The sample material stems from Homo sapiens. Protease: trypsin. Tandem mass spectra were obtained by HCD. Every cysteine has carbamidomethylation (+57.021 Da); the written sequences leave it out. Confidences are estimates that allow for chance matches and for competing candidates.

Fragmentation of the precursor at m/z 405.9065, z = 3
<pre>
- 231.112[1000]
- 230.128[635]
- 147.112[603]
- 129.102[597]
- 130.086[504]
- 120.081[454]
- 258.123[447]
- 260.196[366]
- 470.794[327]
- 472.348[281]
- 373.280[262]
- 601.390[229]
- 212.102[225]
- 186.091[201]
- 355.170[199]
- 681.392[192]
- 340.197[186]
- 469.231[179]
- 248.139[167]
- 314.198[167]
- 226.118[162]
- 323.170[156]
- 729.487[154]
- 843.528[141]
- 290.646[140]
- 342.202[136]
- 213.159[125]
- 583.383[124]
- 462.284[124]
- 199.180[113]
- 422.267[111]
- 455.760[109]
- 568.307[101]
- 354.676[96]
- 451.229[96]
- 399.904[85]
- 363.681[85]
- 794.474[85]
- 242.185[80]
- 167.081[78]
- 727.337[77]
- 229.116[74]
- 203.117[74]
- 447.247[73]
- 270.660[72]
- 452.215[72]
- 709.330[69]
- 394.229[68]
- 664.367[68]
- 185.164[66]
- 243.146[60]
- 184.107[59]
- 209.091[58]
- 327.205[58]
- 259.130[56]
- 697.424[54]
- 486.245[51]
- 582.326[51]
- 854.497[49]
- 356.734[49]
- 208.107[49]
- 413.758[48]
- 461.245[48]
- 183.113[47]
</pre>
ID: QFPNKEVLIK, probability 0.99
Elemental formula: C57H94N14O15
Share of listed intensity explained: 61%
Protein match: RNA-binding protein 6 (RBM6, P78332)
Taxon: Homo sapiens
Interpreted peaks:
  120.081 imm(F)
  129.102 y1-H2O
  130.086 y1-NH3
  147.112 y1
  184.107 int(PN-CO)
  185.164 int(VL-CO)
  212.102 int(PN)
  213.159 int(VL)
  229.116 int(EV)
  242.185 y2-H2O
  243.146 int(NK)
  248.139 a2
  258.123 b2-H2O
  260.196 y2
  314.198 y8+++
  340.197 int(PNK)
  342.202 int(EVL)
  356.734 y6-NH3++
  363.681 b6-H2O++
  373.280 y3
  399.904 precursor-H2O+++
  413.758 y7-NH3++
  422.267 y7++
  462.284 y8-NH3++
  470.794 y8++
  472.348 y4
  568.307 int(PNKEV)
  583.383 y5-H2O
  601.390 y5
  681.392 int(PNKEVL)
  727.337 b6-NH3
  729.487 y6
  843.528 y7